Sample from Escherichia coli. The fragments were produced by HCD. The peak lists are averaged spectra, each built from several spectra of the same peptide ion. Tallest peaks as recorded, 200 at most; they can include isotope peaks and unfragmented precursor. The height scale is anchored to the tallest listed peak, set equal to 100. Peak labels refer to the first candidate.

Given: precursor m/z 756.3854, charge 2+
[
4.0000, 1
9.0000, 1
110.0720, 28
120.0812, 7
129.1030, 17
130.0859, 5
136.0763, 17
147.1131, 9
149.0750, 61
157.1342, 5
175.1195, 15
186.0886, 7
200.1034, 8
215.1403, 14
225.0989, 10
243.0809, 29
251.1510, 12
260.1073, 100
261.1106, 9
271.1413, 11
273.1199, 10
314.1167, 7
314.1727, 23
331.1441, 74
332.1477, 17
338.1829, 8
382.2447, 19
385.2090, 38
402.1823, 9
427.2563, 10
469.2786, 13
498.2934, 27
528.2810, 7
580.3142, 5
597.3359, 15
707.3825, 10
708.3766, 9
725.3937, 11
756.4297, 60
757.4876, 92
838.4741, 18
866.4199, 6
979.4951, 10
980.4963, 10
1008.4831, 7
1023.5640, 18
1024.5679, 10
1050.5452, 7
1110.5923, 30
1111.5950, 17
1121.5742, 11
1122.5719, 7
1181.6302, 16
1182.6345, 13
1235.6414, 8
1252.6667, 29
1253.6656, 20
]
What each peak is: 110.0720 [Imm-H], 186.0886 [GQ internal], 200.1034 [QA internal], 225.0989 [SH internal], 243.0809 [b(2)-NH3], 251.1510 [HL internal], 260.1073 [b(2)], 261.1106 [b(2) iso1], 271.1413 [QAA internal], 273.1199 [SGQ internal], 314.1167 [b(3)-NH3], 331.1441 [b(3)], 332.1477 [b(3) iso1], 338.1829 [SHL internal], 382.2447 [y(3)], 402.1823 [b(4)], 469.2786 [y(4)], 580.3142 [y(5)-NH3], 597.3359 [y(5)], 707.3825 [y(6)-H2O], 708.3766 [y(6)-NH3], 725.3937 [y(6)], 838.4741 [y(7)], 1023.5640 [y(9)], 1024.5679 [y(9) iso1], 1110.5923 [y(10)], 1111.5950 [y(10) iso1], 1181.6302 [y(11)], 1182.6345 [y(11) iso1], 1235.6414 [y(12)-NH3], 1252.6667 [y(12)], 1253.6656 [y(12) iso1]
Best candidate: MQAASGQLQQSHLL
Match confidence: almost certain, 99%
Runners-up: none
Explained intensity: 56%; Bonds covered: 9 of 13; Species: Escherichia coli; Residues whose order the peaks leave open: M1-Q2, G6-Q7, H12-L14